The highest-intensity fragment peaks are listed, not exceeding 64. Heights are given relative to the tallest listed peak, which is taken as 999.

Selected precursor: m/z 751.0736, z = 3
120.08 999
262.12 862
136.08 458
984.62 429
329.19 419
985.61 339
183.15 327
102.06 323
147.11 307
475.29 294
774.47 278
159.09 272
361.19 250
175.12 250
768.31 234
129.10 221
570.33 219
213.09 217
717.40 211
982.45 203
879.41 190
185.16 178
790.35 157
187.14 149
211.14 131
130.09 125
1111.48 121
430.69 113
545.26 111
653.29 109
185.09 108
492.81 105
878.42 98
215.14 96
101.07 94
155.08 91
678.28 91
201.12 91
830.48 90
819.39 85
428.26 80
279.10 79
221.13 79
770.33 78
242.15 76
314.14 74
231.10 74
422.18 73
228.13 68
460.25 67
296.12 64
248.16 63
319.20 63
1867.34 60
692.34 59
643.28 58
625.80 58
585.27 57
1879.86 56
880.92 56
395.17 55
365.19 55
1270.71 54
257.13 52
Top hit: FNVVFNNTETTPLTVVGVATK (0.90)
Modifications: none | Elemental formula: C102H163N25O32 | Mass error: +4.2 ppm | Matched intensity: 41% | Source protein: Abnormal spindle-like microcephaly-associated protein ASH domain-containing protein (Tb06.3D8.330, Q583U1) | Species: Trypanosoma brucei | Residues whose order the peaks leave open: F1-N2, F5-T11, P12-L13, T14-V16, G17-V18
Fragment annotation:
120.08 999 [imm F]
262.12 862 [b2]
136.08 458 [unassigned]
984.62 429 [y10]
329.19 419 [unassigned]
985.61 339 [unassigned]
183.15 327 [unassigned]
102.06 323 [imm E]
147.11 307 [y1]
475.29 294 [y5]
774.47 278 [y8]
159.09 272 [unassigned]
361.19 250 [b3]
175.12 250 [unassigned]
768.31 234 [unassigned]
129.10 221 [y1-18]
570.33 219 [unassigned]
213.09 217 [unassigned]
717.40 211 [unassigned]
982.45 203 [unassigned]
879.41 190 [unassigned]
185.16 178 [unassigned]
790.35 157 [unassigned]
187.14 149 [unassigned]
211.14 131 [unassigned]
130.09 125 [y1-17]
1111.48 121 [unassigned]
430.69 113 [unassigned]
545.26 111 [unassigned]
653.29 109 [unassigned]
185.09 108 [unassigned]
492.81 105 [y10^2]
878.42 98 [unassigned]
215.14 96 [unassigned]
101.07 94 [unassigned]
155.08 91 [unassigned]
678.28 91 [unassigned]
201.12 91 [y4-17^2]
830.48 90 [unassigned]
819.39 85 [unassigned]
428.26 80 [unassigned]
279.10 79 [unassigned]
221.13 79 [unassigned]
770.33 78 [unassigned]
242.15 76 [unassigned]
314.14 74 [unassigned]
231.10 74 [unassigned]
422.18 73 [unassigned]
228.13 68 [internal GVA]
460.25 67 [b4]
296.12 64 [unassigned]
248.16 63 [y2]
319.20 63 [y3]
1867.34 60 [unassigned]
692.34 59 [unassigned]
643.28 58 [unassigned]
625.80 58 [unassigned]
585.27 57 [unassigned]
1879.86 56 [unassigned]
880.92 56 [unassigned]
395.17 55 [unassigned]
365.19 55 [unassigned]
1270.71 54 [unassigned]
257.13 52 [unassigned]

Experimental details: Species sampled: Trypanosoma brucei. Recorded for this sample: material: cells; time: bloodstream form. Proteolysis was carried out with trypsin. Instrument: Q Exactive. Fragments with a clear isotope pattern were recalculated as singly charged ions.